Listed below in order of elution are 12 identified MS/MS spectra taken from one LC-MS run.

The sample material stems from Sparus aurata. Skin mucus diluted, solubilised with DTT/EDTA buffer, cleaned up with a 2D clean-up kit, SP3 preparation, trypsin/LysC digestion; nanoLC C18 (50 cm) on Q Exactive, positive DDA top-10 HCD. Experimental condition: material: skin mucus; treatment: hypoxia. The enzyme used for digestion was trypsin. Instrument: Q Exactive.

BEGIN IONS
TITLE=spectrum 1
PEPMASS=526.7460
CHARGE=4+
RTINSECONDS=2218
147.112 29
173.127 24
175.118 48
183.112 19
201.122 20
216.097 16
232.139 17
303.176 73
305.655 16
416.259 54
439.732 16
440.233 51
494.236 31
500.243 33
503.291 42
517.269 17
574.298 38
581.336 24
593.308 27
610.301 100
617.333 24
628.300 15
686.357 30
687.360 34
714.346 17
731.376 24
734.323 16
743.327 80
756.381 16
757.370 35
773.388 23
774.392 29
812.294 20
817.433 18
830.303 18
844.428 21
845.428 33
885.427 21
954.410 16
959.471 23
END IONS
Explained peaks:
| m/z | ion |
|---|---|
| 175.118 | y1 |
| 610.301 | y5 |
| 305.655 | y5++ |
| 757.370 | y6 |
| 885.427 | y7 |
| 500.243 | b4 |
| 628.300 | b5 |
| 743.327 | b6 |
Best candidate: VREDQDFNSQQFPNSHR, 90%

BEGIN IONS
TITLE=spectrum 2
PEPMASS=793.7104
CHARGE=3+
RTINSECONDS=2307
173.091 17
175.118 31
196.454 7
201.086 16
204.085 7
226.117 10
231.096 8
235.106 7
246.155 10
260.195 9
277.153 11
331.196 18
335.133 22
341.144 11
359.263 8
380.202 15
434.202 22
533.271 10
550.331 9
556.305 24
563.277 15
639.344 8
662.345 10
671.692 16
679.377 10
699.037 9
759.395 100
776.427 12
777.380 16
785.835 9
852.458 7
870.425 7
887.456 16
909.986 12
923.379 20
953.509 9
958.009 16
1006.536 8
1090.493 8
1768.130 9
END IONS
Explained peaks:
| m/z | ion |
|---|---|
| 175.118 | y1 |
| 246.155 | y2 |
| 563.277 | y5 |
| 662.345 | y6 |
| 759.395 | y7 |
| 380.202 | y7++ |
| 887.456 | y8 |
| 201.086 | b2 |
| 1090.493 | b10 |
| 870.425 | y8-NH3 |
| 173.091 | a2 |
| 226.117 | int. QP |
| 231.096 | int. ET |
Best candidate: AETDTETDKVTETAQPVSTEAR, 90%

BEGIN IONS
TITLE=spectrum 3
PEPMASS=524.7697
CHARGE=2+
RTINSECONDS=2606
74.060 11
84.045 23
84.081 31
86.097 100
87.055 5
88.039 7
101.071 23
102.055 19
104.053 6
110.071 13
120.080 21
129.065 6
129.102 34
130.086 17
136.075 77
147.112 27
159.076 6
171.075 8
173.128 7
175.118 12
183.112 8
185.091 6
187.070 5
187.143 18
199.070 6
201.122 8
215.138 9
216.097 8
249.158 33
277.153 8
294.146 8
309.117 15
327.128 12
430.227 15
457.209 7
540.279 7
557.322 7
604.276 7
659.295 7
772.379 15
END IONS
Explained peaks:
| m/z | ion |
|---|---|
| 147.112 | y1 |
| 430.227 | y4 |
| 659.295 | y6 |
| 772.379 | y7 |
| 277.153 | b2 |
| 129.102 | y1-H2O |
| 130.086 | y1-NH3 |
| 249.158 | a2 |
| 159.076 | int. GE-CO |
| 187.070 | int. GE |
| 327.128 | int. DNP |
| 84.045 | immonium E-H2O |
| 84.081 | immonium K-NH3 |
| 86.097 | immonium L/I |
| 87.055 | immonium N |
| 88.039 | immonium D |
| 102.055 | immonium E |
| 136.075 | immonium Y |
Best candidate: YLIDNPGEK, 99%

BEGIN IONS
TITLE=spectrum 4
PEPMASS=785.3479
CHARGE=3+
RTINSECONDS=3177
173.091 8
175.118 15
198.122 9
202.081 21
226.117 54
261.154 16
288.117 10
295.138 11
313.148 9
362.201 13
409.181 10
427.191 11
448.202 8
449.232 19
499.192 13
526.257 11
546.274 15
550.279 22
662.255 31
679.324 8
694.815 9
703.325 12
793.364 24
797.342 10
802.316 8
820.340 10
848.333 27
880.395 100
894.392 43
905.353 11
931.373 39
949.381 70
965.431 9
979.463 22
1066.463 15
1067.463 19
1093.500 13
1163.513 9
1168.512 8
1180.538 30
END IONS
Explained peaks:
| m/z | ion |
|---|---|
| 261.154 | y2 |
| 362.201 | y3 |
| 449.232 | y4 |
| 550.279 | y5 |
| 679.324 | y6 |
| 793.364 | y7 |
| 880.395 | y8 |
| 979.463 | y9 |
| 1093.500 | y10 |
| 1180.538 | y11 |
| 703.325 | y13++ |
| 499.192 | b4 |
| 662.255 | b5 |
| 848.333 | b6 |
| 949.381 | b7 |
| 173.091 | y3-NH3++ |
| 1163.513 | y11-NH3 |
| 694.815 | y13-NH3++ |
| 931.373 | b7-H2O |
| 820.340 | a6 |
| 198.122 | int. PQ-CO |
| 202.081 | int. SN |
| 226.117 | int. PQ |
| 295.138 | int. PQS-H2O |
| 313.148 | int. PQS |
| 427.191 | int. PQSN |
| 526.257 | int. PQSNV |
Best candidate: MTEHYWTPQSNVSNETSTNK, 99%

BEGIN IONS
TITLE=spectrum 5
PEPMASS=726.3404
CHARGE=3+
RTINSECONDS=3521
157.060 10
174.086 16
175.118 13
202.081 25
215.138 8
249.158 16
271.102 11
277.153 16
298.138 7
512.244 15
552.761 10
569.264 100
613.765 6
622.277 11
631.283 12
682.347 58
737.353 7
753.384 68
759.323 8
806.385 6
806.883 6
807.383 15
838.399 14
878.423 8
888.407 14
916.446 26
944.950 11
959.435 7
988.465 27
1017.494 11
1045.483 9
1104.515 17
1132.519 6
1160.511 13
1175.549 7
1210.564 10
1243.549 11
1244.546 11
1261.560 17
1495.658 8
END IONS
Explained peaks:
| m/z | ion |
|---|---|
| 175.118 | y1 |
| 512.244 | y4 |
| 569.264 | y5 |
| 682.347 | y6 |
| 753.384 | y7 |
| 916.446 | y8 |
| 1017.494 | y9 |
| 1132.519 | y10 |
| 888.407 | y15++ |
| 944.950 | y16++ |
| 988.465 | y17++ |
| 202.081 | b2 |
| 1045.483 | b9 |
| 1160.511 | b10 |
| 1261.560 | b11 |
| 631.283 | b11++ |
| 1495.658 | b13 |
| 271.102 | b3-H2O |
| 1243.549 | b11-H2O |
| 622.277 | b11-H2O++ |
| 174.086 | a2 |
| 215.138 | int. IT |
| 1244.546 | b11-H2O iso1 |
Best candidate: NSSITREEQDTYAIGSYSR, 99%

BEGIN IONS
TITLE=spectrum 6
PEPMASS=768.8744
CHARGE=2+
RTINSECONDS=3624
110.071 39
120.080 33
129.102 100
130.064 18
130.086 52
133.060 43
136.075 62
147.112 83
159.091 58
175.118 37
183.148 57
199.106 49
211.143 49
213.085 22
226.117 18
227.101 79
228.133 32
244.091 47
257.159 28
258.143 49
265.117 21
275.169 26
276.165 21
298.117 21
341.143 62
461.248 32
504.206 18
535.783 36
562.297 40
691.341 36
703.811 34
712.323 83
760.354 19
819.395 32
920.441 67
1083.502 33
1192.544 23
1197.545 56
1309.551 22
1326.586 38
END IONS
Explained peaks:
| m/z | ion |
|---|---|
| 147.112 | y1 |
| 275.169 | y2 |
| 461.248 | y3 |
| 562.297 | y4 |
| 691.341 | y5 |
| 819.395 | y6 |
| 920.441 | y7 |
| 1083.502 | y8 |
| 1197.545 | y9 |
| 1326.586 | y10 |
| 712.323 | y11++ |
| 211.143 | b2 |
| 129.102 | y1-H2O |
| 130.086 | y1-NH3 |
| 257.159 | y2-H2O |
| 258.143 | y2-NH3 |
| 1309.551 | y10-NH3 |
| 703.811 | y11-NH3++ |
| 183.148 | a2 |
| 760.354 | p-NH3++ |
| 199.106 | int. PE-CO |
| 227.101 | int. PE |
| 244.091 | int. EN |
| 265.117 | int. YT |
| 341.143 | int. PEN |
| 504.206 | int. PENY |
| 136.075 | immonium Y |
| 159.091 | immonium W |
Best candidate: LPENYTQETWQK, 90%

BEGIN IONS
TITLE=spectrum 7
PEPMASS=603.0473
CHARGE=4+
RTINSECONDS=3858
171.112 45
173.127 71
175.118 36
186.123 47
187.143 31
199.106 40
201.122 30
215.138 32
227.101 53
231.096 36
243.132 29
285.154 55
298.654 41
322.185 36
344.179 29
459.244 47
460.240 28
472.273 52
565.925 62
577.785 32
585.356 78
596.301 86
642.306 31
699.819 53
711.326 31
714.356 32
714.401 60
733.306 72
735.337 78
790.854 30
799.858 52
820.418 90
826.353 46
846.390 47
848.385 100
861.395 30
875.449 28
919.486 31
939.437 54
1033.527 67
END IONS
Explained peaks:
| m/z | ion |
|---|---|
| 175.118 | y1 |
| 322.185 | y2 |
| 459.244 | y3 |
| 596.301 | y4 |
| 298.654 | y4++ |
| 711.326 | y5 |
| 826.353 | y6 |
| 939.437 | y7 |
| 577.785 | y9++ |
| 642.306 | y10++ |
| 699.819 | y11++ |
| 735.337 | y12++ |
| 799.858 | y13++ |
| 848.385 | y14++ |
| 565.925 | y14+++ |
| 472.273 | b4 |
| 585.356 | b5 |
| 714.401 | b6 |
| 790.854 | y13-H2O++ |
| 199.106 | int. EP-CO |
| 215.138 | int. EL-CO |
| 227.101 | int. EP |
| 231.096 | int. TE |
| 243.132 | int. EL |
| 344.179 | int. TEL |
Best candidate: KTELIEPEADESKLDDHHFR, 99%

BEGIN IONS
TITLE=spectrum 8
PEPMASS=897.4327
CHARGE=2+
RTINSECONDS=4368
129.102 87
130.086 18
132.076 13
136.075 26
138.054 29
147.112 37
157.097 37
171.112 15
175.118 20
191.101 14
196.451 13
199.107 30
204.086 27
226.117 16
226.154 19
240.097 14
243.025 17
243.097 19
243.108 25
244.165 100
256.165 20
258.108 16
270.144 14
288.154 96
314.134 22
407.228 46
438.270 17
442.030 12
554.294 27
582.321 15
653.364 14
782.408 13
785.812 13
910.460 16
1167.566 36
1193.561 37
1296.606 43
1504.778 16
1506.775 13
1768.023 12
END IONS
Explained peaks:
| m/z | ion |
|---|---|
| 147.112 | y1 |
| 244.165 | y2 |
| 407.228 | y3 |
| 554.294 | y4 |
| 653.364 | y5 |
| 782.408 | y6 |
| 910.460 | y7 |
| 1167.566 | y9 |
| 1296.606 | y10 |
| 157.097 | b2 |
| 256.165 | b3 |
| 130.086 | y1-NH3 |
| 226.154 | y2-H2O |
| 129.102 | a2 |
| 240.097 | int. QE-H2O |
| 243.108 | int. NQ |
| 258.108 | int. QE |
| 136.075 | immonium Y |
Best candidate: GVVNQEEQQEVFYPK, 90%

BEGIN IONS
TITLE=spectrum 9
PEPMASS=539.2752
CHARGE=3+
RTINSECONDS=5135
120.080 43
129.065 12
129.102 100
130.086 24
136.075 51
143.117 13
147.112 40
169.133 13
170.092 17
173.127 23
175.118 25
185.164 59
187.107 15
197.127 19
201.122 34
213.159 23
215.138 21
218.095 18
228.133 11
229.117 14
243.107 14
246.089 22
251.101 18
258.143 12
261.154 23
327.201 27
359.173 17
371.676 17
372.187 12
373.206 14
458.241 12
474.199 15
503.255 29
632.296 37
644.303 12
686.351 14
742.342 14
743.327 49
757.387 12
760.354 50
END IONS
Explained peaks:
| m/z | ion |
|---|---|
| 147.112 | y1 |
| 261.154 | y2 |
| 503.255 | y4 |
| 632.296 | y5 |
| 760.354 | y6 |
| 213.159 | b2 |
| 327.201 | b3 |
| 458.241 | b4 |
| 686.351 | b6 |
| 757.387 | b7 |
| 129.102 | y1-H2O |
| 130.086 | y1-NH3 |
| 372.187 | y3-NH3 |
| 742.342 | y6-H2O |
| 743.327 | y6-NH3 |
| 371.676 | y6-H2O++ |
| 185.164 | a2 |
| 201.122 | int. LD-CO |
| 218.095 | int. NM-CO |
| 228.133 | int. VQ |
| 229.117 | int. LD |
| 243.107 | int. NQ |
| 246.089 | int. NM |
| 359.173 | int. NML |
| 474.199 | int. NMLD |
Best candidate: LVNMLDAVQENQNK, 99%

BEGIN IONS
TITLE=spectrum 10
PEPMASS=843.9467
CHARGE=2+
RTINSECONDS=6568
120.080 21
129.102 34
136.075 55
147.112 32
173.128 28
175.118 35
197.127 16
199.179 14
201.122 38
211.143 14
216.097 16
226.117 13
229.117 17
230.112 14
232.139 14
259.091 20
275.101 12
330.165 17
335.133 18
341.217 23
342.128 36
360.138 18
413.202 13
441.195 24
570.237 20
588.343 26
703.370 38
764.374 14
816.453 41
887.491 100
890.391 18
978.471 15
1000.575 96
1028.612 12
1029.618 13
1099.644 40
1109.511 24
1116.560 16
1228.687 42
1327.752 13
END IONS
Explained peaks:
| m/z | ion |
|---|---|
| 175.118 | y1 |
| 588.343 | y5 |
| 703.370 | y6 |
| 816.453 | y7 |
| 887.491 | y8 |
| 1000.575 | y9 |
| 1099.644 | y10 |
| 1228.687 | y11 |
| 1327.752 | y12 |
| 259.091 | b2 |
| 360.138 | b3 |
| 342.128 | b3-H2O |
| 441.195 | b4-H2O |
| 570.237 | b5-H2O |
| 173.128 | int. TV-CO |
| 201.122 | int. TV |
| 216.097 | int. NT |
| 229.117 | int. VE |
| 330.165 | int. ETV |
Best candidate: EETVEVLAIDNTVVR, 99%

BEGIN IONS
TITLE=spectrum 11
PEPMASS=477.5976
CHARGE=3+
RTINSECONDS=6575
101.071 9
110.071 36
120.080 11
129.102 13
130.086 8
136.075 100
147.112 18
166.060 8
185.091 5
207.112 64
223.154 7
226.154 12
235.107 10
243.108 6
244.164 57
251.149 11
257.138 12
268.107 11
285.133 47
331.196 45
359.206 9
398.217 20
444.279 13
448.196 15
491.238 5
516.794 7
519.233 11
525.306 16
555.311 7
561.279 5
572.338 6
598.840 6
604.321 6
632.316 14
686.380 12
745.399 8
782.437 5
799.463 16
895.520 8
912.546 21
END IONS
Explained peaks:
| m/z | ion |
|---|---|
| 147.112 | y1 |
| 244.164 | y2 |
| 331.196 | y3 |
| 444.279 | y4 |
| 572.338 | y5 |
| 686.380 | y6 |
| 799.463 | y7 |
| 912.546 | y8 |
| 525.306 | y9++ |
| 598.840 | y10++ |
| 235.107 | b2 |
| 519.233 | b4 |
| 632.316 | b5 |
| 745.399 | b6 |
| 129.102 | y1-H2O |
| 130.086 | y1-NH3 |
| 226.154 | y2-H2O |
| 555.311 | y5-NH3 |
| 782.437 | y7-NH3 |
| 895.520 | y8-NH3 |
| 516.794 | y9-NH3++ |
| 207.112 | a2 |
| 491.238 | a4 |
| 604.321 | a5 |
| 185.091 | int. SP |
| 223.154 | int. HL-CO |
| 243.108 | int. NQ |
| 251.149 | int. HL |
| 257.138 | int. FH-CO |
| 285.133 | int. FH |
| 398.217 | int. FHL |
| 448.196 | int. YFH |
| 561.279 | int. YFHL |
| 101.071 | immonium Q |
| 110.071 | immonium H |
| 120.080 | immonium F |
| 136.075 | immonium Y |
Best candidate: AYFHLLNQISPK, 99%

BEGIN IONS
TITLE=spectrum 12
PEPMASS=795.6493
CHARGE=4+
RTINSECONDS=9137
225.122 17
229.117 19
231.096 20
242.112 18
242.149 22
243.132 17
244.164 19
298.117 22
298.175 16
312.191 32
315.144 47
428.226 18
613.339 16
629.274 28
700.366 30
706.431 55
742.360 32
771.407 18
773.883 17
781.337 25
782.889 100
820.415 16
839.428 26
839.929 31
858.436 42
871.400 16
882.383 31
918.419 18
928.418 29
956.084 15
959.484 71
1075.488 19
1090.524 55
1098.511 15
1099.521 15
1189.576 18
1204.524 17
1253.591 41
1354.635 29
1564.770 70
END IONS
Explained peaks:
| m/z | ion |
|---|---|
| 613.339 | y5 |
| 700.366 | y6 |
| 771.407 | y7 |
| 858.436 | y8 |
| 959.484 | y9 |
| 1090.524 | y10 |
| 1253.591 | y11 |
| 1354.635 | y12 |
| 1564.770 | y14 |
| 782.889 | y14++ |
| 839.428 | y15++ |
| 629.274 | b6 |
| 742.360 | b7 |
| 871.400 | b8 |
| 928.418 | b9 |
| 1075.488 | b10 |
| 773.883 | y14-H2O++ |
| 225.122 | int. IE-H2O |
| 242.149 | int. QI |
| 243.132 | int. IE |
| 298.175 | int. PSL |
| 312.191 | int. PLT |
| 315.144 | int. WQ |
| 428.226 | int. LWQ |
| 839.929 | y15++ iso1 |
Best candidate: TDDPSLIEGFLWQIPLTYMTSASSTIHR, 99%